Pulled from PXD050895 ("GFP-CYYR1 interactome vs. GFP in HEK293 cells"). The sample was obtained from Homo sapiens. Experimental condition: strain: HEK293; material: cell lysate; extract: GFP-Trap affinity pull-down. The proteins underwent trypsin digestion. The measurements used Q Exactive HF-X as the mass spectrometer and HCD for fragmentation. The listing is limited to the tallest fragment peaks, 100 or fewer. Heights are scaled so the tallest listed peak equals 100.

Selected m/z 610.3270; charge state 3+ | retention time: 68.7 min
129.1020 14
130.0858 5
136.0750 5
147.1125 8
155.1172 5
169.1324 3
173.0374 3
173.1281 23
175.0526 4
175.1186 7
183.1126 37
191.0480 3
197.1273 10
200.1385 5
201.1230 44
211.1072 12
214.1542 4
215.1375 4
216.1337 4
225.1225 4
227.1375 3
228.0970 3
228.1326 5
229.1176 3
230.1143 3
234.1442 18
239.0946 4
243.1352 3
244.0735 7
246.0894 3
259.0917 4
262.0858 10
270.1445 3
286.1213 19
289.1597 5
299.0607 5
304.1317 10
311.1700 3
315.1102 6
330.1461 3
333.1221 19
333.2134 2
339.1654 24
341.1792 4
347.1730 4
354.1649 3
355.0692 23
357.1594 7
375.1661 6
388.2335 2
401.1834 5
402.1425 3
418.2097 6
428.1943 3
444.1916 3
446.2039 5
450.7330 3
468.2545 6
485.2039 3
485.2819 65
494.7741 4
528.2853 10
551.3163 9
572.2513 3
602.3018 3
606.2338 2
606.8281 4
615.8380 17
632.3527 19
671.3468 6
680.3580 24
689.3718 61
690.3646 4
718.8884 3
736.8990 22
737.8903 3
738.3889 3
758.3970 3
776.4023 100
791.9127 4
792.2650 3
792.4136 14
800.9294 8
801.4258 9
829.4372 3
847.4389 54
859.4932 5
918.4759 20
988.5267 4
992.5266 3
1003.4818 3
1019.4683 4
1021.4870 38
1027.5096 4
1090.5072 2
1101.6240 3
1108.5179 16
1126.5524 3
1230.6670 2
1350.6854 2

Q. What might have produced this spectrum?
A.
* EVQLEELEAARDLVSK, very strong, 99%

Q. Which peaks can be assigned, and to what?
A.
129.10	y1-H2O
130.09	y1-NH3
147.11	y1
201.12	a2
211.11	b2-H2O
215.14	y4-NH3^2
216.13	y2-H2O
229.12	b2
234.14	y2
333.21	y3
339.17	b3-H2O
494.77	y9^2
551.32	y10^2
606.83	y11-H2O^2
615.84	y11^2
671.35	y12-H2O^2
680.36	y12^2
736.90	y13^2
792.41	y14-NH3^2
800.93	y14^2
801.43	y14^2+i
859.49	y8
1101.62	y10
1230.67	y11

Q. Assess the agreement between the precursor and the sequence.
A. Theoretical m/z 610.3265; mass error +0.7 ppm.

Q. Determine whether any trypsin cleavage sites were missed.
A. 1 left uncut: after R11.

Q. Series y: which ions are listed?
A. y1, y2, y3, y8, y9, y10, y11, y12, y13 and y14.

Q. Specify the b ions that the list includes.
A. b2.